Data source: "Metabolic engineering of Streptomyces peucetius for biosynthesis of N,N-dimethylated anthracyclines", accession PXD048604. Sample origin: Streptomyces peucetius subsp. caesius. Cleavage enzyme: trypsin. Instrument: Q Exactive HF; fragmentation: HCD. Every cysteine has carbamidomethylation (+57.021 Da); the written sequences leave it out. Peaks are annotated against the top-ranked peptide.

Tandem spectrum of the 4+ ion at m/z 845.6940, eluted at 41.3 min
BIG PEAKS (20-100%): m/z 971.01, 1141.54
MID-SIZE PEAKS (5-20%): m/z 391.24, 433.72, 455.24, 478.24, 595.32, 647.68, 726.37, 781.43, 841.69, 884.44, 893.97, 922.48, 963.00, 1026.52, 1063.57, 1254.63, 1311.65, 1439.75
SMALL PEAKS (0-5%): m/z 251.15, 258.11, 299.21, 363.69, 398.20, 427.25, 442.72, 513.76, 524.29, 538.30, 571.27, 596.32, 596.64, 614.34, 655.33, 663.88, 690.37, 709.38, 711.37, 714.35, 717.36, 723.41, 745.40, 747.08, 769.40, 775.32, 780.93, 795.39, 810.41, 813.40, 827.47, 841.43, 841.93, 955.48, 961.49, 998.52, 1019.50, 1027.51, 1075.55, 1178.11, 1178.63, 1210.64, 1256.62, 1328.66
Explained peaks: {"internal AAD": 258.11, "internal LGK": 299.21, "b8^2": 363.69, "b9-H2O^2": 398.20, "b10-H2O^2": 433.72, "b10^2": 442.72, "b11^2": 478.24, "b12^2": 513.76, "b6": 524.29, "b13^2": 571.27, "y17^3": 596.32, "y12^2": 614.34, "y19^3": 647.68, "b7": 655.33, "y13^2": 663.88, "y20^3": 690.37, "y21^3": 709.38, "b16-H2O^2": 711.37, "y7": 723.41, "b8": 726.37, "y22^3": 747.08, "y15^2": 780.93, "y15^2 isotope": 781.43, "b9-H2O": 795.39, "b9": 813.40, "b10": 884.44, "y17^2": 893.97, "y18^2": 922.48, "b11": 955.48, "y19^2": 971.01, "a12": 998.52, "b12": 1026.52, "b22^2": 1027.51, "y21^2": 1063.57, "b13": 1141.54, "y12-NH3": 1210.64, "b14": 1254.63, "b15": 1311.65, "b16": 1439.75}
Peptide candidates:
- RAPAGAMASAAADLGKPGPEAYVPGHGRPSLPGPR - 0.99
Formula: C147H235N47O43S
Precursor error: +3.0 ppm
Bonds covered: 17 of 34
Measured neutral mass: 3378.747 Da